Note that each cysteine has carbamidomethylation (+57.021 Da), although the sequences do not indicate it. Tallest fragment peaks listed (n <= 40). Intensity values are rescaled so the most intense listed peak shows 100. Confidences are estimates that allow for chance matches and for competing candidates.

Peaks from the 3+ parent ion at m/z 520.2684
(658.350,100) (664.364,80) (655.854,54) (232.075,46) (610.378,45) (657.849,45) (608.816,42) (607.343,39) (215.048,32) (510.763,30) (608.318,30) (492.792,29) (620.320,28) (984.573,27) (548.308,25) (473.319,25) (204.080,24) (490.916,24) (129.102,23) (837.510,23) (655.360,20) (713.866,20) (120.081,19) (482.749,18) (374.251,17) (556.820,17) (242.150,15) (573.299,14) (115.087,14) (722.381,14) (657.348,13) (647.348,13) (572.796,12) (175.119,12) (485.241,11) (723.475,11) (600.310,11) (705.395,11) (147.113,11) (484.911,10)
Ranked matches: {"ACNTQFNIHVARK": "99%"}
Modified residues: only the fixed ones
Formula: C66H107N23O19S
Calculated monoisotopic mass: 1557.7834 Da
Explained intensity: 50%
Bond coverage: 9 of 12
Annotated peaks: y1 (147.113) | y3 (374.251) | y4 (473.319) | y5 (610.378) | y7 (837.510) | y8 (984.573) | y8 2+ (492.792) | y9 2+ (556.820) | y10 2+ (607.343) | y11 2+ (664.364) | b2 (232.075) | y1-H2O (129.102) | y9-NH3 2+ (548.308) | y11-H2O 2+ (655.360) | y11-NH3 2+ (655.854) | a2 (204.080) | immonium F (120.081)

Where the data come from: Sample details: run type: standard. Dissociation method: HCD. These are synthetic peptides, not a digest.